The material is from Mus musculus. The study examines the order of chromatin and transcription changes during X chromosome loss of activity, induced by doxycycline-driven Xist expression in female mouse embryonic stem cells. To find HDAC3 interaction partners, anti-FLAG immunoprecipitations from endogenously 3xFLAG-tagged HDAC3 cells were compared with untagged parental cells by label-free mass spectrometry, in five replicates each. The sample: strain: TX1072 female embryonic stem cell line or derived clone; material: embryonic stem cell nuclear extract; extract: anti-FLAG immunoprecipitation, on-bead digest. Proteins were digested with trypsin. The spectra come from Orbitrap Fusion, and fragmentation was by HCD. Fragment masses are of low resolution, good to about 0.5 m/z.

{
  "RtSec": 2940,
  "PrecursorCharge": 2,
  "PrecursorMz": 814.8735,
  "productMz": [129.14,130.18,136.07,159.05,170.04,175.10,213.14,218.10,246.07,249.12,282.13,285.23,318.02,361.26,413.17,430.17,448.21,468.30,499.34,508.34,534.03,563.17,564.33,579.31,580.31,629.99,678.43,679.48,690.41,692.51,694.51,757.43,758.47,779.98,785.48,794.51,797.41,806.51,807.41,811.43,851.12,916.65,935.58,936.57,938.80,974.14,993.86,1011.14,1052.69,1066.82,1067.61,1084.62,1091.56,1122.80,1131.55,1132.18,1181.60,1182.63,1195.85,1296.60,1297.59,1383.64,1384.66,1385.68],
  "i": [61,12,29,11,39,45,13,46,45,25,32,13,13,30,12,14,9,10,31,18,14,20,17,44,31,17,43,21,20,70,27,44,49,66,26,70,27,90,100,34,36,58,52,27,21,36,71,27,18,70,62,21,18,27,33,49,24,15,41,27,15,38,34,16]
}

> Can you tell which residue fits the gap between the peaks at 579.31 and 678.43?
The spacing comes out at 99.12. That corresponds to valine (V), residue mass 99.07.

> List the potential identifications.
1. NMSDDMKEVAFSVR - 0.99

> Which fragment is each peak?
807.41 y7; 692.51 y12++; 935.58 y8; 218.10 a2; 246.07 b2; 175.10 y1; 579.31 y5; 678.43 y6; 1383.64 y12; 1384.66 y12 isotope; 361.26 y3; 1296.60 y11; 936.57 y8 isotope; 1181.60 y10; 679.48 y6 isotope; 563.17 b5; 508.34 y4; 1297.59 y11 isotope; 1182.63 y10 isotope; 534.03 y9++; 430.17 b4-H2O; 468.30 y8++; 448.21 b4

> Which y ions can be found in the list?
y1, y3, y4, y5, y6, y7, y8, y9, y10, y11 and y12.

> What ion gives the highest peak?
m/z 807.41 represents y7, namely the last 7 residues (EVAFSVR), charge 1+.

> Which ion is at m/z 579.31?
m/z 579.31 is y5: the last 5 residues (AFSVR), charge 1+.